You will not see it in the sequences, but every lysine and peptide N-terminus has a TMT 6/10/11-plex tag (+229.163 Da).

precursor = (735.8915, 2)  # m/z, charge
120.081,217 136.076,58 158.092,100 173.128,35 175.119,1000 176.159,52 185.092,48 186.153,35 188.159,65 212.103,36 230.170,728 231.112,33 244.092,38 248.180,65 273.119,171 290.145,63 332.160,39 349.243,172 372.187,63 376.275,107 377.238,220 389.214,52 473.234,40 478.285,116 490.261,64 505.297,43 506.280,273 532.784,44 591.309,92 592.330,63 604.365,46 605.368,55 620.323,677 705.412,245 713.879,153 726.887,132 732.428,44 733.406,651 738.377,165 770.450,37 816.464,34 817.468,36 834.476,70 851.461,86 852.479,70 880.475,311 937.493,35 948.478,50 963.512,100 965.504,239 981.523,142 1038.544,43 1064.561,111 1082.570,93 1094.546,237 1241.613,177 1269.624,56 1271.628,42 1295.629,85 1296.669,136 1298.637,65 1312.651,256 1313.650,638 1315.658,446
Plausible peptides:
1. FENIFTTVDR	0.99
PTMs: only the fixed ones
Calculated mass: 1469.7717 Da
Error: -2.2 ppm
Intensity explained: 70%
Bonds covered: 9 of 9
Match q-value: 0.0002
Protein's organism: Drosophila melanogaster
Identified fragments: F immonium = 120.081 | y1-NH3 = 158.092 | y1 = 175.119 | intact tag = 230.170 | int. EN = 244.092 | y2-NH3 = 273.119 | y2 = 290.145 | a1 = 349.243 | y3-NH3 = 372.187 | b1 = 377.238 | y3 = 389.214 | y4-NH3 = 473.234 | a2 = 478.285 | y4 = 490.261 | b2 = 506.280 | y5 = 591.309 | a3 = 592.330 | b3 = 620.323 | a4 = 705.412 | p-H2O++ = 726.887 | b4 = 733.406 | y6 = 738.377 | y7 = 851.461 | a5 = 852.479 | b5 = 880.475 | y8-NH3 = 948.478 | b6-H2O = 963.512 | y8 = 965.504 | b6 = 981.523 | b7-H2O = 1064.561 | b7 = 1082.570 | y9 = 1094.546 | b9 = 1296.669

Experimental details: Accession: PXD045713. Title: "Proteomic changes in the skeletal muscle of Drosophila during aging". The sample was obtained from Drosophila melanogaster. Protease: trypsin. Instrument: Orbitrap Fusion, HCD.